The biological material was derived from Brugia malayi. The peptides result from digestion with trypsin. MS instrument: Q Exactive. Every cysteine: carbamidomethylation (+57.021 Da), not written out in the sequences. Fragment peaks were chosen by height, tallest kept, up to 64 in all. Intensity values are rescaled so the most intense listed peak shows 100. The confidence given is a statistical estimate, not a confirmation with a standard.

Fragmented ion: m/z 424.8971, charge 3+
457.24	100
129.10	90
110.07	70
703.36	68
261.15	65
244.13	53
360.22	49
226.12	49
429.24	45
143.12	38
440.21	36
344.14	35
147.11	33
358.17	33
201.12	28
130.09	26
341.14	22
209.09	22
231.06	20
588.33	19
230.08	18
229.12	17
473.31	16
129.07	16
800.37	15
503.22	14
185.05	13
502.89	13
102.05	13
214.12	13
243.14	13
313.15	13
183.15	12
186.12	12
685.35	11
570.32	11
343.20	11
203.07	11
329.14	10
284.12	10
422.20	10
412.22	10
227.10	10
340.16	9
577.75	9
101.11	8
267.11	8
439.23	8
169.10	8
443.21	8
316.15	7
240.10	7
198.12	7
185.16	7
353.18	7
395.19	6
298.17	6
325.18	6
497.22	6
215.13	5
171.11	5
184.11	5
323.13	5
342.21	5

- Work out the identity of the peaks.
  101.11 (a1) | 129.10 (y1-H2O) | 130.09 (y1-NH3) | 147.11 (y1) | 186.12 (int NV-CO) | 201.12 (int ID-CO) | 203.07 (int DD-CO) | 214.12 (int NV) | 226.12 (b2-H2O) | 227.10 (b2-NH3) | 229.12 (int ID) | 230.08 (int DN) | 231.06 (int DD) | 243.14 (y2-H2O) | 244.13 (b2) | 261.15 (y2) | 329.14 (int DNV) | 340.16 (b3-H2O) | 341.14 (b3-NH3) | 342.21 (y3-H2O) | 343.20 (y3-NH3) | 344.14 (int IDD) | 358.17 (b3) | 360.22 (y3) | 429.24 (a4) | 439.23 (b4-H2O) | 440.21 (b4-NH3) | 443.21 (int VIDD) | 457.24 (b4) | 473.31 (y4) | 570.32 (b5) | 588.33 (y5) | 685.35 (b6) | 703.36 (y6) | 800.37 (b7)

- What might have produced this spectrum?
  KDNVIDDIVNK (0.99)

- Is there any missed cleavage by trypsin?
  1; cleavage was missed after K1.